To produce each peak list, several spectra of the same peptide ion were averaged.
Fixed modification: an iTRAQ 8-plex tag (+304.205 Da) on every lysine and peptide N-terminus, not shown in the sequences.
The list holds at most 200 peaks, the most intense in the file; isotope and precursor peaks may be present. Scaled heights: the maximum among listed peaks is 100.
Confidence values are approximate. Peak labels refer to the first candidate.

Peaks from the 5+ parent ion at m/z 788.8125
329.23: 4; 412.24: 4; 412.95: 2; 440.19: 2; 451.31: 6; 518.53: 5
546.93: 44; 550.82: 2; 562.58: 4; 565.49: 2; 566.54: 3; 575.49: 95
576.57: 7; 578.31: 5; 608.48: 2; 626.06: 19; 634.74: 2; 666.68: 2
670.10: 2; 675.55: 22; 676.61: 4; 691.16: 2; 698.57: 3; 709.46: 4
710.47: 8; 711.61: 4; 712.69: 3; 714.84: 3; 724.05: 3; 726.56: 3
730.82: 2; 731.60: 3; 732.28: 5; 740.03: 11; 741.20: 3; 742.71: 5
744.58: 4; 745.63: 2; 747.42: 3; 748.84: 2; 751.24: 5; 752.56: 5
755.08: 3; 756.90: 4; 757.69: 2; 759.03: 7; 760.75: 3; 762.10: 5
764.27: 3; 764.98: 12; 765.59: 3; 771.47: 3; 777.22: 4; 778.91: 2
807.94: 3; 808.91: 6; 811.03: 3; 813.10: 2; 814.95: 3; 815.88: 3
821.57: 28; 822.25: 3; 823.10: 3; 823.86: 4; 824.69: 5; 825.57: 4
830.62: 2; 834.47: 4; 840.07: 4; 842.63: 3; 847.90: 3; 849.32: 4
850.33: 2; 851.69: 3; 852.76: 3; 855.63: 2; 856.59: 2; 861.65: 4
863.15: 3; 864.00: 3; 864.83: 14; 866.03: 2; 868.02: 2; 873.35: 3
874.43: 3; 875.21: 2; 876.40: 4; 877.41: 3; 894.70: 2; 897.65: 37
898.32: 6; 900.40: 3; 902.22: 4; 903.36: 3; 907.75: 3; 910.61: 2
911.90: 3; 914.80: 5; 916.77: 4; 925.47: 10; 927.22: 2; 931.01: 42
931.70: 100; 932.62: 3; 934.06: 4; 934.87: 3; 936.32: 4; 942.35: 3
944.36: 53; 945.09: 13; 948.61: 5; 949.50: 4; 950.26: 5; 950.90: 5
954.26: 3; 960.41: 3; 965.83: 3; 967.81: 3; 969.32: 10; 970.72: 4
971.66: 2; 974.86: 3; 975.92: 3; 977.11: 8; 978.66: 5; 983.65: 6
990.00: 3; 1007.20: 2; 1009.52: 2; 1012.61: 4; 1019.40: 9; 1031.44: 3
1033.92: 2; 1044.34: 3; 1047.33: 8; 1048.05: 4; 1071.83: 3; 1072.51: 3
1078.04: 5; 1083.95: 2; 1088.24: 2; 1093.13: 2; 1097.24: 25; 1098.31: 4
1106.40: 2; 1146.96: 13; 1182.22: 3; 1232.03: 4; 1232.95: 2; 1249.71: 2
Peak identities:
y3+ +PGR: 329.23
y6+ +PFH: 710.47
y10++: 546.93
y11++ +G: 575.49
y12++ +T: 626.06
y13++ +V: 675.55
y14++ +E: 740.03
b3+ +EQF: 709.46
b15++: 1019.40
b17++ +GV: 1097.24
b18++ +V: 1146.96
y6+ M+1: 711.61
Candidate: EQFPTISFADFHQLAGVVAVEVTGGPDIPFHPGR (confident)
Modified residues: only the fixed ones | Chemical formula: C175[13C]7H271N46[15N]O51 | Theoretical neutral mass: 3939.0262 Da | Share of listed intensity explained: 25% | Order taken from the database: E1-F3, P4-A15, G16-V17, A19-V20, G25-I28, P29-H31, P32-R34

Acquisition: The biological source of the sample is Arabidopsis thaliana. Precursors were fragmented using CID. Fragment tolerance: 0.5 m/z.